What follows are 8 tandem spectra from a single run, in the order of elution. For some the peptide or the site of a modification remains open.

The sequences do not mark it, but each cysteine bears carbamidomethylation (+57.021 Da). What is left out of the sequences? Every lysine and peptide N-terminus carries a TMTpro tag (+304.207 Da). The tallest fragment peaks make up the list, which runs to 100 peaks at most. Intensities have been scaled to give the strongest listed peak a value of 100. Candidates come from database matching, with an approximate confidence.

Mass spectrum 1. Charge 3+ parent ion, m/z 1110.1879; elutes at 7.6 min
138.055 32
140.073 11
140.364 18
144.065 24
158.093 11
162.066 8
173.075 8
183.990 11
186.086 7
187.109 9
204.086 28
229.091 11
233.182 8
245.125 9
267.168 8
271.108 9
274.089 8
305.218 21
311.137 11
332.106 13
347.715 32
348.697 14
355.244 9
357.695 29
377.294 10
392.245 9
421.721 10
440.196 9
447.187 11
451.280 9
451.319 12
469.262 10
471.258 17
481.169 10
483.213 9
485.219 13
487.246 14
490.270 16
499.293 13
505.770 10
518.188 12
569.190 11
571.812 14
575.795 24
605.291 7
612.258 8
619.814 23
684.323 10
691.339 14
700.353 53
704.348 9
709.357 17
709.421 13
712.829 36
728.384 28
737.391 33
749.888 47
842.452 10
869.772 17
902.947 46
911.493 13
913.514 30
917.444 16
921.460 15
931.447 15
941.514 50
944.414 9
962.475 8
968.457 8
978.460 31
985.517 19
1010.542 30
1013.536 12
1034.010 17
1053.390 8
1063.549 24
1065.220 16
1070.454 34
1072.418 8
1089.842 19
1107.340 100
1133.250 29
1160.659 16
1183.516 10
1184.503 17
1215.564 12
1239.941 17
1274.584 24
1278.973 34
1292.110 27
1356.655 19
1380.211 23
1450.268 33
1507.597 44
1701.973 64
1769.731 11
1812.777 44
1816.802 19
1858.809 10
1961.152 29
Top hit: GHTNQVSRMTVDESGQLISCSMDDTVR with an M+1 precursor 40%; GHTNQVSRMTVDESGQ(+0.98)LISCSMDDTVR 5%; another sequence or form 55%
A deamidated peptide is hard to tell from a heavier isotope of the unmodified one.
Explained peaks, assuming the first: y1-NH3 at 158.093, b4-H2O(2+) at 348.697, b4(2+) at 357.695, b5(2+) at 421.721, b6(2+) at 471.258, y4 at 490.270, b2 at 499.293, b7-H2O(2+) at 505.770, y5 at 605.291, b10-NH3(2+) at 700.353, y12(2+) at 712.829, b11-NH3(2+) at 749.888, b5 at 842.452, a6 at 913.514, b6 at 941.514, b7-H2O at 1010.542, y9-NH3 at 1053.390, y10 at 1183.516, y16 at 1812.777

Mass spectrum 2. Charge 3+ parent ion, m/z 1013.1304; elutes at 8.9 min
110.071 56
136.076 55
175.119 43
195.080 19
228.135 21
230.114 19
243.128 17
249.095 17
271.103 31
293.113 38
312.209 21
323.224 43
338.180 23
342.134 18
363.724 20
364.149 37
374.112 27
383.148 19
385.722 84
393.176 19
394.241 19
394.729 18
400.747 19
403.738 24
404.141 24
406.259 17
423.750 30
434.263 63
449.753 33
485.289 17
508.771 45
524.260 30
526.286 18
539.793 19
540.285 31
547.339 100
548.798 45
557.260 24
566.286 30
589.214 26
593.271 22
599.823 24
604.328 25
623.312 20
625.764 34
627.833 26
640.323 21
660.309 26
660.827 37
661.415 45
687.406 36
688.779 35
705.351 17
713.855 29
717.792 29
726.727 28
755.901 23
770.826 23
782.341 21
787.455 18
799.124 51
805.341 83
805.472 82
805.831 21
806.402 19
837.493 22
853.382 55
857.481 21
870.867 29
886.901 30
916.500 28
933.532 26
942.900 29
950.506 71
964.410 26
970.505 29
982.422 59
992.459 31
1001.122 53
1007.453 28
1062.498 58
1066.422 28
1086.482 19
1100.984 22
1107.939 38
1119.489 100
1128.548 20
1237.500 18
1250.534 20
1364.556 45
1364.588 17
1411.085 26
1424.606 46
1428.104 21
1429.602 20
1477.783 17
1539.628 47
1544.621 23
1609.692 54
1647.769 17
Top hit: EIRTQ(+0.98)YEAMASSNMHEAEEWYR with an M+1 precursor 85%; another sequence or form 15%
Calculated mass: 3035.3714 Da
Explained peaks: Imm-H at 110.071, Imm-Y at 136.076, y1 at 175.119, y2 at 338.180, int. YEA at 364.149, int. NMH at 383.148, b4-NH3(2+) at 394.241, a1 at 406.259, b1 at 434.263, y3 at 524.260, b6-H2O(2+) at 539.793, b6-NH3(2+) at 540.285, b2 at 547.339, b6(2+) at 548.798, b7-H2O(2+) at 604.328, y9(2+) at 625.764, b8-NH3(2+) at 640.323, b9-H2O(2+) at 705.351, y11-NH3(2+) at 717.792, y5 at 782.341, b4-NH3 at 787.455, y13(2+) at 805.341, y6 at 853.382, y14(2+) at 870.867, b5-NH3 at 916.500, b5 at 933.532, y7-H2O at 964.410, y7 at 982.422, y18-H2O(2+) at 1107.939, y8 at 1119.489, y9 at 1250.534, y10 at 1364.556, y13 at 1609.692

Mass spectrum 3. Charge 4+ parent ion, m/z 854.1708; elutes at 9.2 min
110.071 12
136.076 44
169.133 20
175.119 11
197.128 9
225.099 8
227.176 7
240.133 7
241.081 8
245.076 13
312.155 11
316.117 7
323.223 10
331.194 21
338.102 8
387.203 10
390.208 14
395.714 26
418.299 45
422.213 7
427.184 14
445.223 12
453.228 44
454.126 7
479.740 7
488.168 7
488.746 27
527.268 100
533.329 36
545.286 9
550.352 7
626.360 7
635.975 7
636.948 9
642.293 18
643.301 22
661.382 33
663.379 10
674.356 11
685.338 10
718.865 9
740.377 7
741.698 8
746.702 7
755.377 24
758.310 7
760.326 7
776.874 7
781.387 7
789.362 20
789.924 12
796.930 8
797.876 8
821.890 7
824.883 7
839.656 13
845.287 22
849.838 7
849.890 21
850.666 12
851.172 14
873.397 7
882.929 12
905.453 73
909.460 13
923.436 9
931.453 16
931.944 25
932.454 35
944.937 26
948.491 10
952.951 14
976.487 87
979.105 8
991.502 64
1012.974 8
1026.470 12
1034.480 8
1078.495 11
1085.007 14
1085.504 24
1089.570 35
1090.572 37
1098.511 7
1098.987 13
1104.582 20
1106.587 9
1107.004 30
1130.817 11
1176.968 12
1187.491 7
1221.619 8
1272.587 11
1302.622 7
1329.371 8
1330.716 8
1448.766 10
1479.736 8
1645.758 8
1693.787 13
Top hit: LDQEDALLGSYPVDDGCRIHVIDHSGAR with an M+1 precursor 90%
Calculated mass: 3411.6802 Da
Explained peaks: Imm-H at 110.071, Imm-Y at 136.076, y1 at 175.119, int. PVD at 312.155, y4 at 390.208, b1 at 418.299, int. PVDD at 427.184, y5 at 527.268, b2 at 533.329, y6 at 642.293, y6+i at 643.301, b3 at 661.382, y7 at 755.377, b5 at 905.453, a6 at 948.491, b6 at 976.487, y9 at 991.502, b7 at 1089.570, b7+i at 1090.572, y10 at 1104.582

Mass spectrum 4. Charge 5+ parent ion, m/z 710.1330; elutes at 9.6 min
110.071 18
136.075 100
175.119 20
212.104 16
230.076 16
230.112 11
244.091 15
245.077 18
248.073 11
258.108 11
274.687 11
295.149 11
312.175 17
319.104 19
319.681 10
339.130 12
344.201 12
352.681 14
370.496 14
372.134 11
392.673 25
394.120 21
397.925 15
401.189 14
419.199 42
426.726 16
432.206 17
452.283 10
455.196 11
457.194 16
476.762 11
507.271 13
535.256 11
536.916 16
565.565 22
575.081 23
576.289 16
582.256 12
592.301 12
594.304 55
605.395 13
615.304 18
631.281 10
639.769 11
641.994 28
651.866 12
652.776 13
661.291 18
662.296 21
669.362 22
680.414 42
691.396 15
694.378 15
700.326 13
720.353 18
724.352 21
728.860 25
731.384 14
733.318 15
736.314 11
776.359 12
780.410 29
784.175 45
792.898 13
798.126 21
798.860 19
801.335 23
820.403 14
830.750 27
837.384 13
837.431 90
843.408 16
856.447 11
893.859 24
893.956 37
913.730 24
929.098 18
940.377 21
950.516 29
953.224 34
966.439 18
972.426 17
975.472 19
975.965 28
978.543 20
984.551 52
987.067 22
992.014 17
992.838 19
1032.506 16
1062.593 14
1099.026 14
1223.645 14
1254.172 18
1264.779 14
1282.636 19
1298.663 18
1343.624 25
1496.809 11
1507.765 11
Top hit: DSSQDEQSCAAIYTTQLDDYLGGSPVQHR with an M+1 precursor 99%
Calculated mass: 3544.6337 Da
Explained peaks: Imm-H at 110.071, Imm-Y at 136.075, y1 at 175.119, y2-NH3 at 295.149, y2 at 312.175, int. SCA at 319.104, b2 at 507.271, b3-H2O at 576.289, b3 at 594.304, y13-NH3(2+) at 720.353, y13(2+) at 728.860, y7 at 780.410, y14(2+) at 792.898, y8-NH3 at 820.403, b5 at 837.384, y8 at 837.431, y15(2+) at 843.408, y16(2+) at 893.956, y9 at 950.516, b6 at 966.439, y17(2+) at 975.472, y12 at 1343.624

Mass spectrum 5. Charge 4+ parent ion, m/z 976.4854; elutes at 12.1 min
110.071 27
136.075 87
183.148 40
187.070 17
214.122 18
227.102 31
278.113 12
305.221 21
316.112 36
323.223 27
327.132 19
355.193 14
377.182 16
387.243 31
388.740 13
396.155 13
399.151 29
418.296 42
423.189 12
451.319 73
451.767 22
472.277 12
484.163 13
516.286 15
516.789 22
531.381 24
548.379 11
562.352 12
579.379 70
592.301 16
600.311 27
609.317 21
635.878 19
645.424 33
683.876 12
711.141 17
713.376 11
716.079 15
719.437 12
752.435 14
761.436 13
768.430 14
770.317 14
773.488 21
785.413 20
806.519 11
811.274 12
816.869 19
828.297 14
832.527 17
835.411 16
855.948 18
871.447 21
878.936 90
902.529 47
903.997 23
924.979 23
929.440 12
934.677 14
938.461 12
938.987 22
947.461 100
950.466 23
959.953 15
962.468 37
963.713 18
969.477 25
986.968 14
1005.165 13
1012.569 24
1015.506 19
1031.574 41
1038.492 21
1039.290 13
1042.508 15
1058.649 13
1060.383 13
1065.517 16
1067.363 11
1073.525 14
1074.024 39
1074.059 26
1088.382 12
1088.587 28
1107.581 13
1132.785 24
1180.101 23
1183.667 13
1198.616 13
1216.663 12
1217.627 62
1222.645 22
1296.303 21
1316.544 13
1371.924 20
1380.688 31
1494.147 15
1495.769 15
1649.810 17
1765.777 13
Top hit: LLNQEEGEYYNVPIPEGDEEGN(+0.98)MELRQK 60%; LLNQEEGEYYNVPIPEGDEEGNMELRQK with an M+1 precursor 20%; LLNQEEGEYYNVPIPEGDEEGNMELRQ(+0.98)K 5%; another sequence or form 15%
A deamidated peptide is hard to tell from a heavier isotope of the unmodified one.
Explained peaks, assuming the first: Imm-Y at 136.075, int. EEG at 316.112, int. YNV at 377.182, int. PEGD at 399.151, b1 at 418.296, y1 at 451.319, b2 at 531.381, y2-NH3 at 562.352, y2 at 579.379, b3 at 645.424, b4 at 773.488, b5 at 902.529, y14-H2O(2+) at 959.953, b6 at 1031.574, y16-NH3(2+) at 1065.517, y16(2+) at 1074.024, b7 at 1088.587, b8 at 1217.627, b9 at 1380.688

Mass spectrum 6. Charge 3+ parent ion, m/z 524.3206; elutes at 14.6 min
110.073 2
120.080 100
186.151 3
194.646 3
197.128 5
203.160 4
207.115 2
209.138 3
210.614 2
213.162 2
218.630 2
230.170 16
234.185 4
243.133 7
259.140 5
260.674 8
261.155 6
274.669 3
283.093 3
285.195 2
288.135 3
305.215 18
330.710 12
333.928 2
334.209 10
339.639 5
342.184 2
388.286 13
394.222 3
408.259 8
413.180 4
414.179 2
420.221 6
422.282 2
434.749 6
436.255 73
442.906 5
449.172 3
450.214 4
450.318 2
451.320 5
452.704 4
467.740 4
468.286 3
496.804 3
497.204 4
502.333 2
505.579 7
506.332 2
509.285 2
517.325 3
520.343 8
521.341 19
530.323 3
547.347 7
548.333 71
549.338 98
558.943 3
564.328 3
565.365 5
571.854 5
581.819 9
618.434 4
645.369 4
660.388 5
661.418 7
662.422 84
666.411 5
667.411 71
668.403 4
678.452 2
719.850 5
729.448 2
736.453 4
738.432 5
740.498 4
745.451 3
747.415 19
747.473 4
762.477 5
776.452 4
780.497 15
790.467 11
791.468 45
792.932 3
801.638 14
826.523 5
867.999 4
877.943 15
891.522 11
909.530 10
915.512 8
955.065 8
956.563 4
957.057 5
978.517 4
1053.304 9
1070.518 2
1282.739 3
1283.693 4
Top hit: MILELFS(-18.01)K 90%
Calculated mass: 1569.9450 Da; Precursor error: -3.2 ppm
Explained peaks: Imm-F at 120.080, int. LE at 243.133, y2(2+) at 260.674, intact tag at 305.215, y3(2+) at 334.209, a1 at 408.259, b1 at 436.255, y1 at 451.320, y2-H2O at 502.333, y2 at 520.343, a2 at 521.341, b2 at 549.338, b3 at 662.422, y3 at 667.411, y4-H2O at 762.477, y4 at 780.497, b4 at 791.468, y5-H2O at 891.522, y5 at 909.530

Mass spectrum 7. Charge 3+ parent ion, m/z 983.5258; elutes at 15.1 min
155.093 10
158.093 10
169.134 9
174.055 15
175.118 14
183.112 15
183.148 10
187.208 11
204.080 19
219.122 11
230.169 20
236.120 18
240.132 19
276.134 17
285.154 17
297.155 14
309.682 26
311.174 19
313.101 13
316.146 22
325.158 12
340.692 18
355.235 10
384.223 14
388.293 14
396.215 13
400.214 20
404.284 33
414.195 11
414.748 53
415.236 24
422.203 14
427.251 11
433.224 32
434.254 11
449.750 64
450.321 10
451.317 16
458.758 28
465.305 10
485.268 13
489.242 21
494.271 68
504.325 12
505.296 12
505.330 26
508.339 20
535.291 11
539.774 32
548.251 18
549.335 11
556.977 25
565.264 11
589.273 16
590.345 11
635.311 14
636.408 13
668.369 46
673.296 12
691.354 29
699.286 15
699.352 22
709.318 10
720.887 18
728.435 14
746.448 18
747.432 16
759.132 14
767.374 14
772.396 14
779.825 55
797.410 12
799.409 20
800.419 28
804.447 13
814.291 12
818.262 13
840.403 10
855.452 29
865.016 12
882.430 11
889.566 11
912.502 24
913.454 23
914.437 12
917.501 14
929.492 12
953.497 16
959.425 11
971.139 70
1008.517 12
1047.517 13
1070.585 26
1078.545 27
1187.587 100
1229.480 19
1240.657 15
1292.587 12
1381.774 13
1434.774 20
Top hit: VTPGSTCAVFGLGGVGLSAIMGCK with an M+1 precursor 90%
Calculated mass: 2946.5626 Da
Explained peaks: y4(2+) at 400.214, b1 at 404.284, y1 at 451.317, b2 at 505.330, y3 at 668.369, b5-H2O at 728.435, b5 at 746.448, y4 at 799.409, y4+i at 800.419, y5 at 912.502, y7 at 1070.585, b8 at 1078.545, y9 at 1240.657

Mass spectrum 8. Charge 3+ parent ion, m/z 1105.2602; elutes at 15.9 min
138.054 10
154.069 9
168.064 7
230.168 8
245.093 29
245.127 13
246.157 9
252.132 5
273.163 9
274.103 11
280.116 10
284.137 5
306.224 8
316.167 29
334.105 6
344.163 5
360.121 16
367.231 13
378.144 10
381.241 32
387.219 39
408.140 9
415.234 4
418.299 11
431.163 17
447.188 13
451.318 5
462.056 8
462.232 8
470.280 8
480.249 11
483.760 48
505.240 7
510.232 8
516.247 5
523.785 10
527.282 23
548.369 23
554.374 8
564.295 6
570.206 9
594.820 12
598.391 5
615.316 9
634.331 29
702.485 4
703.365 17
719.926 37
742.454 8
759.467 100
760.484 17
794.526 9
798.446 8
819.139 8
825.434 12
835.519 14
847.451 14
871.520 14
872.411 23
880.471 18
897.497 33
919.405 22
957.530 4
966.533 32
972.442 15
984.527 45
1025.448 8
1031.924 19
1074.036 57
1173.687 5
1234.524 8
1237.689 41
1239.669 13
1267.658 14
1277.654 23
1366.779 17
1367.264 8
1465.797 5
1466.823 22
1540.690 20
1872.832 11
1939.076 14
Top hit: SFGTTVSPWVVPMDALM(+15.99)PFAVPNPK with an M+1 precursor 70%; SFGTTVSPWVVPM(+15.99)DALMPFAVPNPK with an M+1 precursor 15%; another sequence or form 15%
The peaks do not settle the modification site.
Explained peaks, assuming the first: int. PFA at 316.167, int. PFAV at 415.234, int. DALM(+15.99) at 447.188, y1 at 451.318, y2 at 548.369, y4 at 759.467, b6 at 897.497, b7 at 984.527, y8 at 1173.687, a9 at 1239.669, b9 at 1267.658, b11 at 1465.797

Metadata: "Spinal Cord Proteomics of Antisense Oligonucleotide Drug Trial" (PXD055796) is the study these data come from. Species sampled: Homo sapiens. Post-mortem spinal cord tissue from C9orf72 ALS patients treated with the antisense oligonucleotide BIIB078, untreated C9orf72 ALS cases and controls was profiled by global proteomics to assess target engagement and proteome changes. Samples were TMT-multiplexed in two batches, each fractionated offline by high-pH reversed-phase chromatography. The sample: run type: fraction series; material: spinal cord tissue; extract: high-pH reversed-phase peptide fraction; fraction: 49. Protein digestion was performed with trypsin. MS/MS on Orbitrap Astral, fragmentation by HCD.